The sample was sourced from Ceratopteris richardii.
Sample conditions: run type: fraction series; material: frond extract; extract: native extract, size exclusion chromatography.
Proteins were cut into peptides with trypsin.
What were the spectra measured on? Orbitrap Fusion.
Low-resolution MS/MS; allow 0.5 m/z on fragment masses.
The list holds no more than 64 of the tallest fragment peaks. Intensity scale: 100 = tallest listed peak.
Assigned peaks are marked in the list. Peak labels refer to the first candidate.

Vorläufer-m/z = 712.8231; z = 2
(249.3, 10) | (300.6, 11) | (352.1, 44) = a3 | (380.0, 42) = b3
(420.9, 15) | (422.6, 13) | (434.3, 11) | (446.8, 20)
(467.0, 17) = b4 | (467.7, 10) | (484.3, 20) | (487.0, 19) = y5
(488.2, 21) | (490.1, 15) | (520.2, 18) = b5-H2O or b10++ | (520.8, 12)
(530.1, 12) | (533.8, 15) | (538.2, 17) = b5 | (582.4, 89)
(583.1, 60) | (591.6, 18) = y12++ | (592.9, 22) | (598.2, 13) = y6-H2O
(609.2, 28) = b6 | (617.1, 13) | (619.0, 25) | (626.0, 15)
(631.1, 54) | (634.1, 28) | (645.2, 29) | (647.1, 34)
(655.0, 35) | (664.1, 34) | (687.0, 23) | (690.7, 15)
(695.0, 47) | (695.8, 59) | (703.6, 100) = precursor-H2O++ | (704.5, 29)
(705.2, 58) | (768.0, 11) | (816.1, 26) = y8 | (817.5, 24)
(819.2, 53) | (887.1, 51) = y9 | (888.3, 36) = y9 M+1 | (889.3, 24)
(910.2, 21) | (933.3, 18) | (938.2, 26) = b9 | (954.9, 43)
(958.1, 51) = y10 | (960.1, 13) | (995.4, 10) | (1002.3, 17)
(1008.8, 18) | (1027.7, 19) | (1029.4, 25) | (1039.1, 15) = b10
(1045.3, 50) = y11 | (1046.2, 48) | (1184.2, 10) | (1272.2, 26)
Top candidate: (+42.01)-AEHSAAAEETGGPR (99%)
Mods: acetylation on the N-terminus
Formula: C57H89N19O24
Theoretical neutral mass: 1423.6328 Da
Precursor error: -0.8 ppm
Matched intensity: 32%
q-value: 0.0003
From protein: UspA domain-containing protein (KP509_37G052900, A0A8T2Q912)
Position in protein: 2-15
Protein's organism: Ceratopteris richardii
Residues the ladder does not order: A1-E2, A7-E9, G11-R14